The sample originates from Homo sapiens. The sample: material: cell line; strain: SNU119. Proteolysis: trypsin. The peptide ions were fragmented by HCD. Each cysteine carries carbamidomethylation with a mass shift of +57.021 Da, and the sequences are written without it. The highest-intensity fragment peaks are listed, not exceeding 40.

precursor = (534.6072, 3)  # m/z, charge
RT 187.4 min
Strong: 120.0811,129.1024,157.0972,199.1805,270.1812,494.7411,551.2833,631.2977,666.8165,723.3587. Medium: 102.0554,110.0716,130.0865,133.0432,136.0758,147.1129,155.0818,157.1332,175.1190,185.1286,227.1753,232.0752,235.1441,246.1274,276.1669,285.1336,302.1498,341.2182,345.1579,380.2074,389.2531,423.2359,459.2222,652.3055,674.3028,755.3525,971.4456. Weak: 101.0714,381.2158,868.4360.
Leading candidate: [+43.0058]-LLACIASRPGQCGR (0.99)
Theoretical neutral mass: 1600.7926 Da
Organism: Homo sapiens
Observed mass: 1600.800 Da
Order taken from the database: S7-R8, P9-G13
Annotated peaks:
ion	m/z
imm Q	101.07
a1	129.10
imm C(cam)	133.04
internal PG	155.08
b1	157.10
internal LA-28	157.13
y1	175.12
internal LA	185.13
internal AC	232.08
b2	270.18
b3	341.22
internal LAC	345.16
y8^2	459.22
y9^2	494.74
y10^2	551.28
y11^2	631.30
y12^2	666.82
y6	674.30
y13^2	723.36
y9-17	971.45